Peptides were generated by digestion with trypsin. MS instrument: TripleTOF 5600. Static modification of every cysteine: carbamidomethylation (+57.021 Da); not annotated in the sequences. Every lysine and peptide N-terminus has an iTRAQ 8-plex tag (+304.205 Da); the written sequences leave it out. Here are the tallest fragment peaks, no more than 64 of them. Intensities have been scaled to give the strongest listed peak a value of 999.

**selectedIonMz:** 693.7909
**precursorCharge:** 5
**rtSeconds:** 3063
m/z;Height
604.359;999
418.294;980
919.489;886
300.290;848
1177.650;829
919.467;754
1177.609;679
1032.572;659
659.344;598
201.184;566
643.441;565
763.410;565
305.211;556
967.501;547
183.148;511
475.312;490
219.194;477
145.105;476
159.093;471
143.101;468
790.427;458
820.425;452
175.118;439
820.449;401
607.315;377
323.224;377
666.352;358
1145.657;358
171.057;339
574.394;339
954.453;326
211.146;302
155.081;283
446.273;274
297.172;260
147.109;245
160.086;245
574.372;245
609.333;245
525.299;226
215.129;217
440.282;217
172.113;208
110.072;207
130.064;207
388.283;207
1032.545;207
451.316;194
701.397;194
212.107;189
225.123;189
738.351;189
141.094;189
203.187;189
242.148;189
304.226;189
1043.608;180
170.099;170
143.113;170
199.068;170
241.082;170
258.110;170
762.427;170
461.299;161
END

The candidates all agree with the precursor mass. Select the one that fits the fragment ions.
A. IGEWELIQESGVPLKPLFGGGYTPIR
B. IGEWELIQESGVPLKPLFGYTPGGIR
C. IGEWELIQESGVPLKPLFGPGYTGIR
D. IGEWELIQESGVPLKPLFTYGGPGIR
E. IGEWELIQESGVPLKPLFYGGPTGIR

C fits best. Matched b and y ions stand at 12 for A, 12 for B, 15 for C, 11 for D and 12 for E.

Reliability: secure
Assignments:
m/z 159.093: Imm-W
m/z 175.118: y1+
m/z 215.129: y4-NH3++
m/z 305.211: cleaved tag
m/z 418.294: b1+
m/z 446.273: y4+
m/z 475.312: b2+
m/z 604.359: b3+
m/z 609.333: y5+
m/z 643.441: int. PLK
m/z 666.352: y6+
m/z 763.410: y7+
m/z 790.427: b4+
m/z 820.425: y8+
m/z 919.489: b5+
m/z 967.501: y9+
m/z 1032.572: b6+
m/z 1145.657: b7+
m/z 1177.650: y11+